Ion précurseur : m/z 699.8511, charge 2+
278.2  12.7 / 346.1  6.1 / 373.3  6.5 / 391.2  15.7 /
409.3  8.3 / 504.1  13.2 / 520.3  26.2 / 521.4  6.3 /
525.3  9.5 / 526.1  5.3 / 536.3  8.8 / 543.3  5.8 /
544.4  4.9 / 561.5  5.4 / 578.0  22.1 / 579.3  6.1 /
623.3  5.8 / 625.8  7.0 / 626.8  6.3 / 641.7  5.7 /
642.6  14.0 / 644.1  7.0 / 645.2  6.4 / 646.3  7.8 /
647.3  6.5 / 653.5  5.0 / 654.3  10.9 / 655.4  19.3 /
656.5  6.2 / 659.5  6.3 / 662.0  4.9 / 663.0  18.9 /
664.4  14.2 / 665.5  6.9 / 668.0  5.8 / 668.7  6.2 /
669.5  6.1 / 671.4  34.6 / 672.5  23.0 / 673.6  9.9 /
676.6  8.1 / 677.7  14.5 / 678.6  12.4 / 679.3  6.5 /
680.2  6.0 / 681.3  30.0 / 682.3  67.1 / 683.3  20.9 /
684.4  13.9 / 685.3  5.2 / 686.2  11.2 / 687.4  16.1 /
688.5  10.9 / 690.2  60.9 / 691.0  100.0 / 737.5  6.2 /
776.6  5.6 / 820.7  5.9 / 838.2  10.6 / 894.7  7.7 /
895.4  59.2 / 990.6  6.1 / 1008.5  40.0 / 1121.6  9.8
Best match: YNILGTNTIMDK(ox)
Posterior probability: 99%
Chemical formula: C60H99N15O21S
Theoretical neutral mass: 1397.6861 Da
Mass error: +1.1 ppm
Cleavages seen: 4 of 11
From protein: Heterogeneous nuclear ribonucleoprotein U (HNRNPU, Q00839)
Protein's organism: Homo sapiens
Measured neutral mass: 1397.688 Da
Stretches of unproven order: Y1-I3, G5-N7, T8-I9, M10-K12
Ions assigned: 409.3 = y3, 623.3 = y5, 895.4 = y8, 1008.5 = y9, 391.2 = b3, 543.3 = b5-H2O, 278.2 = y2 or b2, 1121.6 = y10 or b10, 691.0 = parent-H2O++

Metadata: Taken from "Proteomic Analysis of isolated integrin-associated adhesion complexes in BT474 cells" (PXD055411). The sample originates from Homo sapiens. These spectra were measured on LTQ FT. MS2 resolution: low (0.5 m/z tolerance).